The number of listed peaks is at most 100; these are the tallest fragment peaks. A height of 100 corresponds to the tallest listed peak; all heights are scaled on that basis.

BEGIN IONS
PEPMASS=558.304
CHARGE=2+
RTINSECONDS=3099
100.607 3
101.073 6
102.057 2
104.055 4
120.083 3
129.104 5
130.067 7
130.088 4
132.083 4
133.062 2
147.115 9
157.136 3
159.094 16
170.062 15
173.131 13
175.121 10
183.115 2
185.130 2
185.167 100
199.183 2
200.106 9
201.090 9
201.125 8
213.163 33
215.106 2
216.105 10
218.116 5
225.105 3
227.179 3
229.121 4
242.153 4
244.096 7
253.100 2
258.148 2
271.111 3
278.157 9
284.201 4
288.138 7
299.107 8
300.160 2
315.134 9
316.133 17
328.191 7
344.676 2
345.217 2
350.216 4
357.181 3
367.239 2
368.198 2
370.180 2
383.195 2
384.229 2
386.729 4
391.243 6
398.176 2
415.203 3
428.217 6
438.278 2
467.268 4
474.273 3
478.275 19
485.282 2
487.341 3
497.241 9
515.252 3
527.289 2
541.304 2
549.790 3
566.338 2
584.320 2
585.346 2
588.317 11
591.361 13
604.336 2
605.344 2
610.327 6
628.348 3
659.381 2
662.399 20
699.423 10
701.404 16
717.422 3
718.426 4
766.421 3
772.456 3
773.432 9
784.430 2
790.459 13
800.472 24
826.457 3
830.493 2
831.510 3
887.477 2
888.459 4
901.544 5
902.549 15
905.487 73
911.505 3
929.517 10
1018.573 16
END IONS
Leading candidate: WEVLNAIDR
Probability: 99%
Modified residues: none
Chemical formula: C50H78N14O15
Theoretical neutral mass: 1114.5771 Da
Bond coverage: 7 of 8
From protein: TIGR01212 family radical SAM protein (RAK27_15315, A0AAW9K720)
Position in protein: 292-300
Species: Carnobacterium maltaromaticum
Residues whose order the peaks leave open: A6-I7
Ions assigned: Imm-E (102.057); Imm-W (159.094); y1 (175.121); a2 (288.138); b2 (316.133); b3 (415.203); y4 (474.273); p-NH3 2+ (549.790); y5 (588.317); y6 (701.404); y7 (800.472); b7 (826.457); y8-H2O (911.505); y8 (929.517)

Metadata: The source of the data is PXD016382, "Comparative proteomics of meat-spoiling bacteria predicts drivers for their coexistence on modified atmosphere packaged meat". Sample conditions: material: bacterial cells; medium: meat simulation medium; time: exponential growth phase. Proteolysis was carried out with trypsin. The spectra come from Q Exactive HF-X, and fragmentation was by HCD.